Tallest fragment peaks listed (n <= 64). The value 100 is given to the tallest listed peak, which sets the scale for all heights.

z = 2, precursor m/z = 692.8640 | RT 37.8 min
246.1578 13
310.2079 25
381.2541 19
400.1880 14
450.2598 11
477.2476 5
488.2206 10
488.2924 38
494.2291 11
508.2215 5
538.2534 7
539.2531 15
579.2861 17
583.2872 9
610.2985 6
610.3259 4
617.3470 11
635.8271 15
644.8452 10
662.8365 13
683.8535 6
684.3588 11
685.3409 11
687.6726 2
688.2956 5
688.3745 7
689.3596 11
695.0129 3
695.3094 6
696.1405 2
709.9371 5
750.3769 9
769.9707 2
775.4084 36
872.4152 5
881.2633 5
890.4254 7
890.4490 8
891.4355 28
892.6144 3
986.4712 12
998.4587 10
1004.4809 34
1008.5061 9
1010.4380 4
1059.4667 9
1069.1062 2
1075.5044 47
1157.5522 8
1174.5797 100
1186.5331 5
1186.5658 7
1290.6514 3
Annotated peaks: 246.1578 (y(2) +AR) | 488.2924 (y(4) +NK) | 617.3470 (y(5) +E) | 688.3745 (y(6) +A) | 775.4084 (y(7) +S) | 890.4254 (y(8) +D) | 1004.4809 (y(9) +N) | 1075.5044 (y(10) +A) | 538.2534 (y(10)^2) | 1174.5797 (y(11) +V) | 310.2079 (b(3) +PLV) | 381.2541 (b(4) +A) | 610.3259 (b(6) +ND) | 872.4152 (y(8)-H2O) | 986.4712 (y(9)-H2O) | 494.2291 (y(9)-NH3^2) | 1157.5522 (y(11)-NH3) | 579.2861 (y(11)-NH3^2) | 635.8271 (y(12)-NH3^2) | 750.3769 (b(8)-H2O) | 683.8535 (precursor-H2O^2) | 684.3588 (precursor-NH3^2)
Candidate peptides:
1. PLVANDSAENKAR | very strong, 99%
Mods: none | Intensity explained: 65% | Cleavages seen: 9 of 12 | From protein: Chemotaxis protein MotB (SAMN05444388_11065, A0A1M5SNU0)

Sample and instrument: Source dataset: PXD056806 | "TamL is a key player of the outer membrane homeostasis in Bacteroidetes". Taxon: Flavobacterium johnsoniae. The sample: medium: CYE medium. Protease for the digest: trypsin. Spectrometer: timsTOF Pro.